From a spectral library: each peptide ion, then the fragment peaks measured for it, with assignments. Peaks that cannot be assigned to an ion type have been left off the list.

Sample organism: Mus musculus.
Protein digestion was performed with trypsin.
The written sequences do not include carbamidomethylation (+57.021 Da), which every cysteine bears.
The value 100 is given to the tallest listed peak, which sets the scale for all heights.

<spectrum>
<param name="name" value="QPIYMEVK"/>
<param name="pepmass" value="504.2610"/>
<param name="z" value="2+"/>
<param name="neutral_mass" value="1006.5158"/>
<peakList>
  <pt mz="246.18" intensity="16.3" label="y2"/>
  <pt mz="261.09" intensity="11.4" label="ME internal"/>
  <pt mz="321.19" intensity="4.6" label="b3-H2O"/>
  <pt mz="322.18" intensity="5.4" label="b3-NH3"/>
  <pt mz="357.21" intensity="23.3" label="y3-H2O"/>
  <pt mz="374.20" intensity="3.8" label="PIY internal"/>
  <pt mz="375.22" intensity="7.5" label="y3"/>
  <pt mz="408.19" intensity="3.7" label="IYM internal"/>
  <pt mz="424.15" intensity="23.3" label="YME internal"/>
  <pt mz="484.25" intensity="36.5" label="b4-H2O"/>
  <pt mz="485.23" intensity="6.8" label="b4-NH3"/>
  <pt mz="495.74" intensity="4.1" label="precursor-NH3++"/>
  <pt mz="506.26" intensity="35.5" label="y4"/>
  <pt mz="537.23" intensity="4.8" label="IYME internal"/>
  <pt mz="615.29" intensity="49.0" label="b5-H2O"/>
  <pt mz="634.28" intensity="4.9" label="PIYME internal"/>
  <pt mz="669.32" intensity="85.3" label="y5"/>
  <pt mz="744.33" intensity="100.0" label="b6-H2O"/>
  <pt mz="782.41" intensity="18.0" label="y6"/>
  <pt mz="861.40" intensity="2.9" label="b7"/>
  <pt mz="879.45" intensity="9.5" label="y7"/>
</peakList>
</spectrum>
ID confidence: almost certain, 99%